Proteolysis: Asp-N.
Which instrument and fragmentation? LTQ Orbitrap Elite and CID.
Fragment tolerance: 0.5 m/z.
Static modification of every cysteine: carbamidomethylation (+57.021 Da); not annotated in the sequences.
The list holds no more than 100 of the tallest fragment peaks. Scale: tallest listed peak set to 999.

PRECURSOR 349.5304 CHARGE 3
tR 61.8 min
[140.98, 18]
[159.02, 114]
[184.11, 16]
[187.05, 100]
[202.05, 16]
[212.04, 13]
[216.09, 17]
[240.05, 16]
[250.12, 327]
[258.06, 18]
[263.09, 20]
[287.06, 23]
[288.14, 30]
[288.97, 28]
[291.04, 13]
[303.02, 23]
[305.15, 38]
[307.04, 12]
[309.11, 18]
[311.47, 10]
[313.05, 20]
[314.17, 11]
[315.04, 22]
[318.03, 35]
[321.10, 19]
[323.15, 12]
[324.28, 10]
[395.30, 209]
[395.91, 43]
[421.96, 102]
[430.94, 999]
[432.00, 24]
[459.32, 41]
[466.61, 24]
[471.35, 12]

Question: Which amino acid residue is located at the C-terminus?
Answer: Arginine, i.e. R.

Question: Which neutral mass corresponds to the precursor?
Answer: 1045.569 Da, calculated as (m/z − 1.00728) × 3.

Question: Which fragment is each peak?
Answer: 395.30 (y6^2), 430.94 (y7^2 +A), 187.05 (b2 +DA), 421.96 (y7-H2O^2), 159.02 (a2)

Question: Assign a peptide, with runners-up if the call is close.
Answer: DAATLMRIR (almost certain)

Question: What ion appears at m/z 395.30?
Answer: The peak at m/z 395.30 is y6^2: the last 6 residues (TLMRIR), charge 2+.